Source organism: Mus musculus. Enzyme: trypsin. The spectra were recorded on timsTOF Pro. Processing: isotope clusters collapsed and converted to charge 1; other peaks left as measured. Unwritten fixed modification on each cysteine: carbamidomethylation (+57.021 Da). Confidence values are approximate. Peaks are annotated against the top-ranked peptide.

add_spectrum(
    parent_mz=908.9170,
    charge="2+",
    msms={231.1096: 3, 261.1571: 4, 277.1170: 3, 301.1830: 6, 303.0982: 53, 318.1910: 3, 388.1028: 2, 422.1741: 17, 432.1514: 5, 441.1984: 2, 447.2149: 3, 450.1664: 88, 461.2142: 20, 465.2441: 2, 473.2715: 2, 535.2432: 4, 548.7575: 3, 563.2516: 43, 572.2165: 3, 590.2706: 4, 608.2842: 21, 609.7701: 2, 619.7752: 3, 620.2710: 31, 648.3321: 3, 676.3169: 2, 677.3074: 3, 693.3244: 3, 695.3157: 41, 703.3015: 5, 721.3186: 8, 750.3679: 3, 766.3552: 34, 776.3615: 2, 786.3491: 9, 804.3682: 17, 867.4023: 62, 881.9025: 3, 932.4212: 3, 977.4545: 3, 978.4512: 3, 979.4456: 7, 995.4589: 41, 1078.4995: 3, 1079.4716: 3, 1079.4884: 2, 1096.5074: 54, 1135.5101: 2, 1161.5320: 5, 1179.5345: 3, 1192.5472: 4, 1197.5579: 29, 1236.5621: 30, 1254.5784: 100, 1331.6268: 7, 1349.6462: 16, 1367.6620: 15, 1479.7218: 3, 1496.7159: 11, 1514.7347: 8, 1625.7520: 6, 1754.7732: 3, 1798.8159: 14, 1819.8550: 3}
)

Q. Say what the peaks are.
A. 301.1830 -> y3+; 461.2142 -> y4+; 608.2842 -> y5+; 695.3157 -> y6+; 766.3552 -> y7+; 867.4023 -> y8+; 995.4589 -> y9+; 1096.5074 -> y10+; 548.7575 -> y10++; 1197.5579 -> y11+; 1254.5784 -> y12+; 1367.6620 -> y13+; 1514.7347 -> y14+; 303.0982 -> b2+; 450.1664 -> b3+; 563.2516 -> b4+; 620.2710 -> b5+; 721.3186 -> b6+; 677.3074 -> y6-H2O+; 977.4545 -> y9-H2O+; 1078.4995 -> y10-H2O+; 1079.4884 -> y10-NH3+; 1179.5345 -> y11-H2O+; 590.2706 -> y11-H2O++; 1236.5621 -> y12-H2O+; 1349.6462 -> y13-H2O+; 1496.7159 -> y14-H2O+; 1625.7520 -> y15-H2O+; 432.1514 -> b3-H2O+; 703.3015 -> b6-H2O+; 804.3682 -> b7-H2O+; 932.4212 -> b8-H2O+; 422.1741 -> a3+; 693.3244 -> a6+; 261.1571 -> FL internal; 277.1170 -> EF internal; 978.4512 -> y9-H2O+ M+1

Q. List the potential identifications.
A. (ac)-MEFLGTTQTASFCGPK
Assignment confidence: 99%
Next best: none close

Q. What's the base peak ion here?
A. The ion at m/z 1254.5784 is y12+, corresponding to the last 12 residues (GTTQTASFCGPK), charge 1+.

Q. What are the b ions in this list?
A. b2, b3, b4, b5 and b6.

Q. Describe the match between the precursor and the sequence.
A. Calculated m/z: 908.9159; error: +1.3 ppm.